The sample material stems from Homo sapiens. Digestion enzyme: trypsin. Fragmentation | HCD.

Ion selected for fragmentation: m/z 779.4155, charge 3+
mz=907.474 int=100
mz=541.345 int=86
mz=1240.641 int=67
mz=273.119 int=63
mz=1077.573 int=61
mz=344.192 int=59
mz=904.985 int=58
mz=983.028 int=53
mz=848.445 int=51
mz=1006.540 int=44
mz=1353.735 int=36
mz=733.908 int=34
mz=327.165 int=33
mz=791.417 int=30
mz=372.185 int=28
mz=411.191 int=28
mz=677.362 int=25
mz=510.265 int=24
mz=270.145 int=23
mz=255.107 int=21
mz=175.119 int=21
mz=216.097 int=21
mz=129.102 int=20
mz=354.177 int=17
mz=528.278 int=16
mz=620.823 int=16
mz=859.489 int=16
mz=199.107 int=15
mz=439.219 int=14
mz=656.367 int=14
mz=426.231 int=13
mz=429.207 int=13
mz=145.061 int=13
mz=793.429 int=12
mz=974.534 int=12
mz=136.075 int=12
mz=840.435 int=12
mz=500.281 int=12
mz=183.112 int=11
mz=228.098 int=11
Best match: SGAGVGVLNN(+0.98)LLYAVGGHDGPLVR
Probability: 85%
Competing matches: SGAGVGVLN(+0.98)NLLYAVGGHDGPLVR (15%)
PTMs: deamidation on N10 | Elemental formula: C103H166N30O32 | Bonds covered: 18 of 23 | Source protein: Kelch-like protein 2 (KLHL2, O95198) | Order taken from the database: S1-G2, G20-V23
Ion assignments (top candidate): imm Y (136.075); b2 (145.061); y1 (175.119); b3 (216.097); b4-H2O (255.107); b4 (273.119); a5 (344.192); b5-H2O (354.177); b5 (372.185); b6 (429.207); a7 (500.281); b7-H2O (510.265); b7 (528.278); y5 (541.345); y12²⁺ (620.823); y6 (656.367); y13²⁺ (677.362); y14²⁺ (733.908); y15²⁺ (791.417); y7 (793.429); y16²⁺ (848.445); y17²⁺ (904.985); y9 (907.474); y19²⁺ (983.028); y10 (1006.540); y11 (1077.573); y12 (1240.641); y13 (1353.735)